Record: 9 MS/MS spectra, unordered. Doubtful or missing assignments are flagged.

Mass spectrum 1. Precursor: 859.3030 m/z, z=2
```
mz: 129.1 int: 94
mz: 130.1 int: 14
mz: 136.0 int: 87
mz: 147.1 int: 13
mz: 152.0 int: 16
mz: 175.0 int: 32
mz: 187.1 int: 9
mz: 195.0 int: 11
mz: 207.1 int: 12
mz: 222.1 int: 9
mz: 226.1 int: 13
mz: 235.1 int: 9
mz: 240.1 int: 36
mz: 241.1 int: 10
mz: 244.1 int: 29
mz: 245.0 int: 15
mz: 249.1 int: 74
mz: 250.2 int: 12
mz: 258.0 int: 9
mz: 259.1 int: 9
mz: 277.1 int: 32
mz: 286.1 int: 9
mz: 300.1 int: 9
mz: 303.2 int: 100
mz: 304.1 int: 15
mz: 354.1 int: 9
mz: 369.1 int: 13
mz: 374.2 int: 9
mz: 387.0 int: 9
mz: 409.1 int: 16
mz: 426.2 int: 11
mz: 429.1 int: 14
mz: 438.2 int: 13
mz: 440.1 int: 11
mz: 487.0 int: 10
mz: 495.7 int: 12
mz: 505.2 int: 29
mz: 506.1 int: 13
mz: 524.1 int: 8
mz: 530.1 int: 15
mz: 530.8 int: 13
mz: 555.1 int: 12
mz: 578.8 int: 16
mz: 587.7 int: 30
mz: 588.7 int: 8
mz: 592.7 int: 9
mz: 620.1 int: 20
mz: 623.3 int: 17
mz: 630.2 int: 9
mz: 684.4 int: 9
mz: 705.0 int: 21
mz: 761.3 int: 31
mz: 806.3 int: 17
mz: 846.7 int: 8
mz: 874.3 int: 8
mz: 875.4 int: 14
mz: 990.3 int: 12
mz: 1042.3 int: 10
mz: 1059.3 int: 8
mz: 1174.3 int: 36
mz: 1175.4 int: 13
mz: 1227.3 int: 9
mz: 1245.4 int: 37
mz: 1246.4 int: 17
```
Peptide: LYADS[+79.9663]DS[+79.9663]GEDSDKR
Conf.: 98%
Not ruled out: none
Mods: phosphorylation on S5 and phosphorylation on S7
Calculated monoisotopic mass: 1716.5917 Da
Error: -0.2 ppm
Bond coverage: 7 of 13
From protein: Kinesin-like protein KIF1C (Kif1c, O35071)
Assignments: {"y1": 175.0, "y2": 303.2, "y4": 505.2, "y5": 620.1, "y7": 806.3, "b2": 277.1, "b5": 630.2, "y2-NH3": 286.1, "y8-H3PO4^2+": 438.2, "y9-H3PO4": 990.3, "y9-H3PO4^2+": 495.7, "b2-H2O": 259.1, "a2": 249.1, "imm. Y": 136.0, "y4 13C": 506.1}

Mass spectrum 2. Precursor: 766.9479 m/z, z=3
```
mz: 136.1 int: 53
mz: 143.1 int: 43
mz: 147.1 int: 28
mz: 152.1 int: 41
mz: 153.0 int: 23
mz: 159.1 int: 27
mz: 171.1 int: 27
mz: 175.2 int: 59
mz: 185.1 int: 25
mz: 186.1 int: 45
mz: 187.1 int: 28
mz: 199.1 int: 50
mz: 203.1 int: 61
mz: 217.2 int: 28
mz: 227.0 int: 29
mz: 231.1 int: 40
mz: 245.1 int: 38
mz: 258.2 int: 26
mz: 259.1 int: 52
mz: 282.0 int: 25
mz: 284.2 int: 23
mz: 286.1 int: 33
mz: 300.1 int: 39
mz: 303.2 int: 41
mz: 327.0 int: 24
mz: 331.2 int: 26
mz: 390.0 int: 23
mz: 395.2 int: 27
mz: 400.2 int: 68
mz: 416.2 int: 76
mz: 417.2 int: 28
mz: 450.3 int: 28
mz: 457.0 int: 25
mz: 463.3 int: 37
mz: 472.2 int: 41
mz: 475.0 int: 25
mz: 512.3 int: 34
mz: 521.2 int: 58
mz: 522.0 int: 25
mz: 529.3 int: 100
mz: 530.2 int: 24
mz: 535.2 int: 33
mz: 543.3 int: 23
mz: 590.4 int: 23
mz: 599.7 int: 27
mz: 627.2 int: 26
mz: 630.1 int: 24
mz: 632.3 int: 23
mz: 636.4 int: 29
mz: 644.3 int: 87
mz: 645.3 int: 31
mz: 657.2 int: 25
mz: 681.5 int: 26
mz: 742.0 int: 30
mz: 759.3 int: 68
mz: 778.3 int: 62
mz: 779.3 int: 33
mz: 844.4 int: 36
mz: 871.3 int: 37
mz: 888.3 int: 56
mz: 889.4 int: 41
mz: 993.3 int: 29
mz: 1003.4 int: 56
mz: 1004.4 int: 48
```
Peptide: RTS[+79.9663]SDDES[+79.9663]EEDEDDLLQR
Conf.: 50%
Not ruled out: RTSS[+79.9663]DDES[+79.9663]EEDEDDLLQR (confidence 30%); RT[+79.9663]SSDDES[+79.9663]EEDEDDLLQR (confidence 10%)
Localization is not certain.
From protein: U3 small nucleolar RNA-associated protein 18 homolog (Utp18, Q5SSI6)
Assignments for the leading candidate: {"y1": 175.2, "y2": 303.2, "y2^2+": 152.1, "y3": 416.2, "y4": 529.3, "y5": 644.3, "y6": 759.3, "y7": 888.3, "y8": 1003.4, "b2": 258.2, "b5": 627.2, "b7": 871.3, "b9-H3PO4^2+": 535.2, "b10-H3PO4^2+": 599.7, "b11-H3PO4^2+": 657.2, "y3 13C": 417.2, "y4 13C": 530.2, "y5 13C": 645.3, "y7 13C": 889.4}

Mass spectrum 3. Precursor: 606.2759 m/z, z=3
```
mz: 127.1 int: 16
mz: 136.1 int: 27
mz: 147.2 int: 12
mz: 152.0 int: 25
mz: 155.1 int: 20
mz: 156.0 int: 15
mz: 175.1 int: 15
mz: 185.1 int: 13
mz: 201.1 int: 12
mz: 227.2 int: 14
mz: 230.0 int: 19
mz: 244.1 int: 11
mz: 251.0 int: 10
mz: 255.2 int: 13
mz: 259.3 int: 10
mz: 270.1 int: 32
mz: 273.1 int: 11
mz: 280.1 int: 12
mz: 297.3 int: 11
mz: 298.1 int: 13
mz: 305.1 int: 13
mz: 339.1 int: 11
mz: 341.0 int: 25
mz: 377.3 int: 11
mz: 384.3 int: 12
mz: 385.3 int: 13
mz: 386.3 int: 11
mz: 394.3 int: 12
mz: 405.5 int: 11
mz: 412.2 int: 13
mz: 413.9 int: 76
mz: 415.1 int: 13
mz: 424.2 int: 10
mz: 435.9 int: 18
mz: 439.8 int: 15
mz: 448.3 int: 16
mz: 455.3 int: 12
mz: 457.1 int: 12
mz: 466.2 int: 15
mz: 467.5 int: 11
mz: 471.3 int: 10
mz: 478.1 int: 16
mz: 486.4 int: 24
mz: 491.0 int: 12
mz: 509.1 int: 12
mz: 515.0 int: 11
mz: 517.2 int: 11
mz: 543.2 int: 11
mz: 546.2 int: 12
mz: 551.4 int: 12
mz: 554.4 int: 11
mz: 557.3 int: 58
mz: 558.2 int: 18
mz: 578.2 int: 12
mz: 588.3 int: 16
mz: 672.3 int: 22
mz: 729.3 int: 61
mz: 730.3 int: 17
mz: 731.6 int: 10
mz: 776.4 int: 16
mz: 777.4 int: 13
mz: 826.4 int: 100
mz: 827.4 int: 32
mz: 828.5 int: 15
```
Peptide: GPEGSS[+79.9663]PEAVPGDATIPR
Conf.: 65%
Not ruled out: GPEGS[+79.9663]SPEAVPGDATIPR (confidence 30%)
Localization is not certain.
From protein: Polyamine-modulated factor 1 (Pmf1, Q9CPV5)
Assignments for the leading candidate: {"y1": 175.1, "y3": 385.3, "y5": 557.3, "y6": 672.3, "y7": 729.3, "y8": 826.4, "y8^2+": 413.9, "b2": 155.1, "b4": 341.0, "y5 13C": 558.2, "y7 13C": 730.3, "y8 13C": 827.4}

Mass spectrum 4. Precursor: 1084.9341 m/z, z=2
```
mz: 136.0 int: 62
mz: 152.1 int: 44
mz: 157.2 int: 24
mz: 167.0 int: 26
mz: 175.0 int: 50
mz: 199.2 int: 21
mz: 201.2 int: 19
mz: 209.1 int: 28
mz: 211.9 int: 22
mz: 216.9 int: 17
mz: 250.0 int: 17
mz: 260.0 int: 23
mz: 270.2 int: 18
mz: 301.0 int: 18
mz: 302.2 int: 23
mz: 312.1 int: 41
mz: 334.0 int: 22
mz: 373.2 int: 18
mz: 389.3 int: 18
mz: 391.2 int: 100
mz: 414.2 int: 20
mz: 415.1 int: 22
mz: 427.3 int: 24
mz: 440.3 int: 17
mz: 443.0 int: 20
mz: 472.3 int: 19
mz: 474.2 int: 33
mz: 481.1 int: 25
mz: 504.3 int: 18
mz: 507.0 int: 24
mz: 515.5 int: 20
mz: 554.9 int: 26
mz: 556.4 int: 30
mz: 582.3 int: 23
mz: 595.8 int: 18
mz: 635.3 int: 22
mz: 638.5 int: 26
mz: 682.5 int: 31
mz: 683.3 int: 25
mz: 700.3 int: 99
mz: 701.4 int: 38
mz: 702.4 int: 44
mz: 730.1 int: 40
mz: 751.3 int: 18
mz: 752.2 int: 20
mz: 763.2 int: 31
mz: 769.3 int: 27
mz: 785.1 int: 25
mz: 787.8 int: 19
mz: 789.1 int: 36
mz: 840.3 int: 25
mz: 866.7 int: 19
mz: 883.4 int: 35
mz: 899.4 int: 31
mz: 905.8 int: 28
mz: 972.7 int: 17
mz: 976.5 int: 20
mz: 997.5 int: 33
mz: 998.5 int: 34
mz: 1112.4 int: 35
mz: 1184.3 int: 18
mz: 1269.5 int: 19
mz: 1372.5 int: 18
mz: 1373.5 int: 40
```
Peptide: unknown

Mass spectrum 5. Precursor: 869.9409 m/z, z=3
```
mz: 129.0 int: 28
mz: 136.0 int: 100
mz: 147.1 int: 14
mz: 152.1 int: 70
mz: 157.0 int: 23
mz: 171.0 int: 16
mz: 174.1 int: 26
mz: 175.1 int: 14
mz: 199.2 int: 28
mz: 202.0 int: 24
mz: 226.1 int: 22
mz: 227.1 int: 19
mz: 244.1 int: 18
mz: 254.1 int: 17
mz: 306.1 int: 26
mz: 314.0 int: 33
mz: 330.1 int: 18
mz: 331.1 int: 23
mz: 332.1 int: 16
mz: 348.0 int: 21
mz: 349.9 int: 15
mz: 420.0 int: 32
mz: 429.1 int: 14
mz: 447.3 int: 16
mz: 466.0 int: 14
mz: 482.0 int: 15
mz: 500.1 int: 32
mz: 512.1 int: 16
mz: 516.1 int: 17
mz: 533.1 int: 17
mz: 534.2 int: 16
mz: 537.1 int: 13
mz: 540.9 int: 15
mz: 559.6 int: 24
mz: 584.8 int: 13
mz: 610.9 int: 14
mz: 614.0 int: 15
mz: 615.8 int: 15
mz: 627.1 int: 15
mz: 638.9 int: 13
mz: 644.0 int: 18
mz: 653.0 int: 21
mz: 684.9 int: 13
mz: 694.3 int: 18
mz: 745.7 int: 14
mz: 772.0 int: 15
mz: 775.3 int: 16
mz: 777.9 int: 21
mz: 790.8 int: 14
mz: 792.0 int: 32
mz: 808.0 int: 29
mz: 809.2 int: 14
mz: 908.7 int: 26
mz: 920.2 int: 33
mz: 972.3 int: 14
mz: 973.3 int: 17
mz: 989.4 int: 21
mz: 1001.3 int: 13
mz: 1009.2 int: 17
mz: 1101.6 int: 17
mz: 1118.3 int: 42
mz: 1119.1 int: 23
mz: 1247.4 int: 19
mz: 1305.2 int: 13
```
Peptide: NSESDM[+15.9949]DS[+79.9663]EDGEES[+79.9663]EEEDRDK
Conf.: 50%
Not ruled out: NSES[+79.9663]DM[+15.9949]DSEDGEES[+79.9663]EEEDRDK (confidence 45%)
Localization is not certain.
From protein: Myb-binding protein 1A (Mybbp1a, Q7TPV4)
Assignments for the leading candidate: {"y1": 147.1, "y7": 920.2, "b2": 202.0, "b3": 331.1, "y1-H2O": 129.0, "y2-H2O": 244.1, "y9-H3PO4": 1118.3, "y11-H3PO4^2+": 653.0, "b3-NH3": 314.0, "a2": 174.1, "b5-NH3 or y4-NH3": 516.1, "b5 or y4": 533.1, "y20^2+ or y10-H3PO4": 1247.4, "y9-H3PO4 13C": 1119.1}

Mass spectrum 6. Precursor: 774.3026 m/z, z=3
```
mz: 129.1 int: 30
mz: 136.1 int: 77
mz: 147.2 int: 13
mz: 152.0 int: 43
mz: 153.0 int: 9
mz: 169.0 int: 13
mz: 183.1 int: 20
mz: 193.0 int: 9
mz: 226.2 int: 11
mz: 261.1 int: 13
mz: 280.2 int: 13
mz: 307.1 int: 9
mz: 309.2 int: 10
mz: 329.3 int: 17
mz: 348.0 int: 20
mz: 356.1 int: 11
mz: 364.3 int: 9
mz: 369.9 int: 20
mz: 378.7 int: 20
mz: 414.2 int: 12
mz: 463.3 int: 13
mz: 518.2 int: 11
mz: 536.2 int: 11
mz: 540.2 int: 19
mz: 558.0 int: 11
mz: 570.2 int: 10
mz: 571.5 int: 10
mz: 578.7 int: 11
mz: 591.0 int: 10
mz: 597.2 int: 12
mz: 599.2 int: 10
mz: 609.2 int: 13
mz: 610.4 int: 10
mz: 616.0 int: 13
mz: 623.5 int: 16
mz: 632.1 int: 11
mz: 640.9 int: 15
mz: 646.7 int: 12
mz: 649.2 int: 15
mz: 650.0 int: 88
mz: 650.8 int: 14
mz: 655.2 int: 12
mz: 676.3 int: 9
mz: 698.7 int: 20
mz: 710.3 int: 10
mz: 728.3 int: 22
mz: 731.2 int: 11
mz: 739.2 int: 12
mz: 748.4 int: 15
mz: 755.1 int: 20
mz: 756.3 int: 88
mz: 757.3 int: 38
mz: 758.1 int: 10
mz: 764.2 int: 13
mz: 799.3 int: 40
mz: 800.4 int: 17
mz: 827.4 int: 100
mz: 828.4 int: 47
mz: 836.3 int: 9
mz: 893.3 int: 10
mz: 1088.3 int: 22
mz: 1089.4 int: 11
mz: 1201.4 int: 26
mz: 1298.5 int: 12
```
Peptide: TARPNSEAPLS[+79.9663]GS[+79.9663]EDADDSNK
Conf.: 99%
Not ruled out: none
Mods: phosphorylation on S11 and phosphorylation on S13
Calculated monoisotopic mass: 2319.8894 Da
Error: -1.5 ppm
Bond coverage: 11 of 20
From protein: Eukaryotic translation initiation factor 5B (Eif5b, Q05D44)
Assignments: {"y1": 147.2, "y2": 261.1, "y3": 348.0, "y4": 463.3, "y6": 649.2, "y7": 764.2, "y8": 893.3, "b3": 329.3, "b5": 540.2, "b7": 756.3, "b7^2+": 378.7, "b8": 827.4, "b8^2+": 414.2, "b20^2+": 1088.3, "y1-H2O": 129.1, "b6-H2O": 609.2, "b7 13C": 757.3, "b8 13C": 828.4}

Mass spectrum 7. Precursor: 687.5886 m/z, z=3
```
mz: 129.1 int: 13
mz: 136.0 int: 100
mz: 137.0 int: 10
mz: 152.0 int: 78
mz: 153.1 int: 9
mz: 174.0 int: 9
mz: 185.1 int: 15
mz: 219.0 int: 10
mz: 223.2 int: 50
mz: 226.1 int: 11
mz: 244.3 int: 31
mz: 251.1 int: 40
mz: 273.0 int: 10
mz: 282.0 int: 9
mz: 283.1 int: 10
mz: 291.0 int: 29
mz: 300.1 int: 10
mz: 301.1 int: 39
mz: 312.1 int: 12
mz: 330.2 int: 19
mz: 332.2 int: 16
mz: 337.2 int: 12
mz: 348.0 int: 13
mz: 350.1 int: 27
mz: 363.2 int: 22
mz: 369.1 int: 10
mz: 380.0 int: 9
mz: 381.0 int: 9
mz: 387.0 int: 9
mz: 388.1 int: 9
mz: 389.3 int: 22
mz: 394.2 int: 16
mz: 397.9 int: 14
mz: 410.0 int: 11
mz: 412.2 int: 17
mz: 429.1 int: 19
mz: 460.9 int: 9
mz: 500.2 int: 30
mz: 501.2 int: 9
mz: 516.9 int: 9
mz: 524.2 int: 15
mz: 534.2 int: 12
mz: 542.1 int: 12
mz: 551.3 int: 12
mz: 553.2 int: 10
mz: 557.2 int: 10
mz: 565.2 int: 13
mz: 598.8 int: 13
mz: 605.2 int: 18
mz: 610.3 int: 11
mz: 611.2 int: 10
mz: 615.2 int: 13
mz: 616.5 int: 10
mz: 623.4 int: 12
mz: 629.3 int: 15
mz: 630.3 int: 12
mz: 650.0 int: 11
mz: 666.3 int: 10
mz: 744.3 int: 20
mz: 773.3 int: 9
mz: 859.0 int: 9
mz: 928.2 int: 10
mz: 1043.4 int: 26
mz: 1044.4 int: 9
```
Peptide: HIVSNDS[+79.9663]S[+79.9663]DSDDEAQGPK
Conf.: 70%
Not ruled out: HIVSNDS[+79.9663]SDS[+79.9663]DDEAQGPK (confidence 15%); HIVSNDSS[+79.9663]DS[+79.9663]DDEAQGPK (confidence 5%)
Localization is not certain.
From protein: Cytosolic phospholipase A2 (Pla2g4a, P47713)
Assignments for the leading candidate: {"y2": 244.3, "y3": 301.1, "y4": 429.1, "y5": 500.2, "y6": 629.3, "y7": 744.3, "b2": 251.1, "b3": 350.1, "b5": 551.3, "b6": 666.3, "y2-H2O": 226.1, "y4-NH3": 412.2, "b5-NH3": 534.2, "b11-H3PO4^2+": 610.3, "a2": 223.2, "y5 13C": 501.2}

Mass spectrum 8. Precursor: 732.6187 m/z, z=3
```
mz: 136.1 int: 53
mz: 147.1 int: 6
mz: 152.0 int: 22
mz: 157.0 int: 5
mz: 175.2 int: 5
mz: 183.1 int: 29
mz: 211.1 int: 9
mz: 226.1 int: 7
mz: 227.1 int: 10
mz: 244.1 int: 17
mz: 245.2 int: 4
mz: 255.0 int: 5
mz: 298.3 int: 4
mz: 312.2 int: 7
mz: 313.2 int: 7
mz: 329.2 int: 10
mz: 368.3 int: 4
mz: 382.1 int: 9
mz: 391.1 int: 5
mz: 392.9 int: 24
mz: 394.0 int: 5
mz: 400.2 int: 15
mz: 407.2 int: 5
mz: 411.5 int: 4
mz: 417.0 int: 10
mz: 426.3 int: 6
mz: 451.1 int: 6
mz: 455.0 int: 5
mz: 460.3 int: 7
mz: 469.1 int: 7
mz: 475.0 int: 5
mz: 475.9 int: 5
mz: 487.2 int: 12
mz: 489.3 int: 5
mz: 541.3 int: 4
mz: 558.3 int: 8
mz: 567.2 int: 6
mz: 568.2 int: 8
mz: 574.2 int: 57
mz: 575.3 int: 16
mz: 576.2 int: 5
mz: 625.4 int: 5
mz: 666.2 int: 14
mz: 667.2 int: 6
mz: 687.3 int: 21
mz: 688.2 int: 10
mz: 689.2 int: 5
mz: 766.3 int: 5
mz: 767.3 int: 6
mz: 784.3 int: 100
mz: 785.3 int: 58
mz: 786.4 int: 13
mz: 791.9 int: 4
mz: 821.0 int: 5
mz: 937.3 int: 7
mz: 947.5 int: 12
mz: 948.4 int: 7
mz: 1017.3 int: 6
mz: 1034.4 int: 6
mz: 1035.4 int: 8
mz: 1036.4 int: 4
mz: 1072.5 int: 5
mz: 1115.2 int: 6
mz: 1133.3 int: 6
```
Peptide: S[+79.9663]RSSS[+79.9663]VGSS[+79.9663]SSYPISSAGPR
Conf.: 40%
Not ruled out: S[+79.9663]RSSS[+79.9663]VGS[+79.9663]SSSYPISSAGPR (confidence 35%); S[+79.9663]RSSS[+79.9663]VGSSS[+79.9663]SYPISSAGPR (confidence 15%)
Localization is not certain.
From protein: Plectin (Plec, Q9QXS1)
Assignments for the leading candidate: {"y1": 175.2, "y3": 329.2, "y4": 400.2, "y5": 487.2, "y5^2+": 244.1, "y6": 574.2, "y7": 687.3, "y8": 784.3, "y8^2+": 392.9, "y9": 947.5, "y10": 1034.4, "y3-NH3": 312.2, "y4-H2O": 382.1, "y5-H2O": 469.1, "y8-NH3": 767.3, "b2-H3PO4": 226.1, "b5-H3PO4": 567.2, "b6-H3PO4": 666.2, "b9-H3PO4^2+": 489.3, "imm. Y": 136.1, "y6 13C": 575.3, "b6-H3PO4 13C": 667.2, "y8 13C": 785.3, "y9 13C": 948.4}

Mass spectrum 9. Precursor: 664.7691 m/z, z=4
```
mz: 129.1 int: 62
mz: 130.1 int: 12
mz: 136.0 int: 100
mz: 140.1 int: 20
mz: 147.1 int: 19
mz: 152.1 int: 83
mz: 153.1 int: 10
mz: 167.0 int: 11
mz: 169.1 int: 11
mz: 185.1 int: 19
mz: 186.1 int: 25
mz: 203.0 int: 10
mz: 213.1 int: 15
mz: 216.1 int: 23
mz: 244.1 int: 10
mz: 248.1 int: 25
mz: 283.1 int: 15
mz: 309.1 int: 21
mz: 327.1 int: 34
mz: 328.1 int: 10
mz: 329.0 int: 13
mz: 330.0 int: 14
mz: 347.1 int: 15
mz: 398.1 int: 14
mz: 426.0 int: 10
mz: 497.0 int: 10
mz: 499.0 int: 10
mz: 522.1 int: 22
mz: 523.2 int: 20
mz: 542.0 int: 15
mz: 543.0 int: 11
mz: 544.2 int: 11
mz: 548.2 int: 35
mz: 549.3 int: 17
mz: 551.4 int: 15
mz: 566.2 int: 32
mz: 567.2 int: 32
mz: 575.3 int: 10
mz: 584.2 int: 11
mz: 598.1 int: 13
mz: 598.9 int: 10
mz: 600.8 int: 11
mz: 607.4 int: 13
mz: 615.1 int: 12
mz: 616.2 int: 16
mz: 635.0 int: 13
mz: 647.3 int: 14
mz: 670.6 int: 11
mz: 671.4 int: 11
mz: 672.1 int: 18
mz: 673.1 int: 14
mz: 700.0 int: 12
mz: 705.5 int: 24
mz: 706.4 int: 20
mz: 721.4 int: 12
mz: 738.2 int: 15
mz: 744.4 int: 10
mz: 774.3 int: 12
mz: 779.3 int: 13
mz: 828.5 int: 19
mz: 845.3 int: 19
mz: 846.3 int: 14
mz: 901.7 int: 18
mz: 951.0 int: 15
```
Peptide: ETNVS[+79.9663]KEDTDQEEKAS[+79.9663]NEDVTK
Conf.: 45%
Not ruled out: ETNVSKEDT[+79.9663]DQEEKAS[+79.9663]NEDVTK (confidence 40%)
Localization is not certain.
From protein: PC4 and SFRS1-interacting protein (Psip1, Q99JF8)
Assignments for the leading candidate: {"y1": 147.1, "y2": 248.1, "y3": 347.1, "y6": 705.5, "y1-H2O": 129.1, "y7-H3PO4": 774.3, "y8-H3PO4": 845.3, "b2-H2O": 213.1, "b3-H2O": 327.1, "b10-H3PO4^2+": 551.4, "b13-H3PO4^2+": 744.4, "a2": 203.0}

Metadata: Biological source: Mus musculus. The experiment used Orbitrap Fusion Lumos as its mass spectrometer. Fragment masses are of low resolution, good to about 0.5 m/z.